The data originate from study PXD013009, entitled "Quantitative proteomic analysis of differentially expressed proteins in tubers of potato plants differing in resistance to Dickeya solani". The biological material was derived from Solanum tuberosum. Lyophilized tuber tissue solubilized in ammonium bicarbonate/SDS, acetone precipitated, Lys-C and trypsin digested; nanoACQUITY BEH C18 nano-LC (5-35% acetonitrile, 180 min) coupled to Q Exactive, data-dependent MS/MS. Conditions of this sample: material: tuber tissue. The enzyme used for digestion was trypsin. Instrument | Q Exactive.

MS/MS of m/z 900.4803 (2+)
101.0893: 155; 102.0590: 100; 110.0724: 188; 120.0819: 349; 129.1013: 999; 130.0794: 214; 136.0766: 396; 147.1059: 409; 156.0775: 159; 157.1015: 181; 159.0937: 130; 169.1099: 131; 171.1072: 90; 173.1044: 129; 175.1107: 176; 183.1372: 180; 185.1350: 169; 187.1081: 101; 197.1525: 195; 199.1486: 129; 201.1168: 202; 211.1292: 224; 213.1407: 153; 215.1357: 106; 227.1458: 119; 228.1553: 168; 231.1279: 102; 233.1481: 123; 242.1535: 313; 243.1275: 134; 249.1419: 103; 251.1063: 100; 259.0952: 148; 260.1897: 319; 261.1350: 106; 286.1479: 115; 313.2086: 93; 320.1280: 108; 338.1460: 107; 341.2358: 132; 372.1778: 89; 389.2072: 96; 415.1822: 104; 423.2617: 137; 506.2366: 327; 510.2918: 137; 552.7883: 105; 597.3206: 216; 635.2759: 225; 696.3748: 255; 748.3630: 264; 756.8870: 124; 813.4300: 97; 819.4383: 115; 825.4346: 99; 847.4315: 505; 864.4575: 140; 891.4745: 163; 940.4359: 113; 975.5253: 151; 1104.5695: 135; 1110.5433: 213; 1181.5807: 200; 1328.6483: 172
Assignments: {"129.1013": "y1-H2O", "136.0766": "imm Y", "423.2617": "y3", "506.2366": "b4", "510.2918": "y4", "552.7883": "b9++", "597.3206": "y5", "635.2759": "b5", "696.3748": "y12-H2O++", "748.3630": "b6", "819.4383": "a7", "825.4346": "y7", "847.4315": "b7", "891.4745": "prec-H2O++", "975.5253": "b8", "1104.5695": "b9"}
Interpretation: ARYDEIVKEVSSYLK
How sure: high
Molecular formula: C81H130N20O26
Explained intensity: 36%
Bonds covered: 9 of 14
Measured neutral mass: 1798.946 Da
Stretches of unproven order: A1-D4, Y13-K15